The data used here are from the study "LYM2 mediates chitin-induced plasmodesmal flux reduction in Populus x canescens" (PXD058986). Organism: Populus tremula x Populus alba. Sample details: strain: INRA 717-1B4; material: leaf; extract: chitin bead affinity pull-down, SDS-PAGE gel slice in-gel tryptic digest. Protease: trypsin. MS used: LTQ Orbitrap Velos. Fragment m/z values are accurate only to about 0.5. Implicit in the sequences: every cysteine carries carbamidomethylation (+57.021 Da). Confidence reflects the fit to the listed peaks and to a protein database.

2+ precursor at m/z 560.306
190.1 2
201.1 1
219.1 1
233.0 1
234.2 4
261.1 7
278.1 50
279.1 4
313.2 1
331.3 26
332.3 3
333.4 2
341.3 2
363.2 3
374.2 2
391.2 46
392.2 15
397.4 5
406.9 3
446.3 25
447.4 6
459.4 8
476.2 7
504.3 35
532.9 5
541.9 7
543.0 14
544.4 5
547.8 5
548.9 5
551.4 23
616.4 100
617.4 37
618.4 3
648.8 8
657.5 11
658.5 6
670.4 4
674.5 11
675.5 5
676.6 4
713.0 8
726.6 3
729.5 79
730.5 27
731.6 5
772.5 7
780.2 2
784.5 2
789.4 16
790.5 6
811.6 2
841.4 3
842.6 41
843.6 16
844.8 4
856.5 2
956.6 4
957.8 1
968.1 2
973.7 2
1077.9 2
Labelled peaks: 234.2 y2 +SK, 331.3 y3 +P, 446.3 y4 +D, 616.4 y6 +GL, 729.5 y7 +I, 842.6 y8 +I, 278.1 b2 +YN, 391.2 b3 +I, 504.3 b4 +I, 674.5 b6 +GL, 789.4 b7 +D, 973.7 b9 +PS, 313.2 y3-H2O, 261.1 b2-NH3, 374.2 b3-NH3, 544.4 b5-NH3, 657.5 b6-NH3, 772.5 b7-NH3, 363.2 a3, 551.4 p-H2O++, 392.2 b3 M+1, 447.4 y4 M+1, 617.4 y6 M+1, 675.5 b6 M+1, 730.5 y7 M+1, 790.5 b7 M+1, 843.6 y8 M+1
Putative peptide: YNIIGLDPSK
Confidence in the match: almost certain, 99%
Modified residues: none
Formula: C51H82N12O16
Calculated monoisotopic mass: 1118.5972 Da
Bond coverage: 7 of 9
Observed mass: 1118.597 Da
Residues whose order the peaks leave open: Y1-N2, G5-L6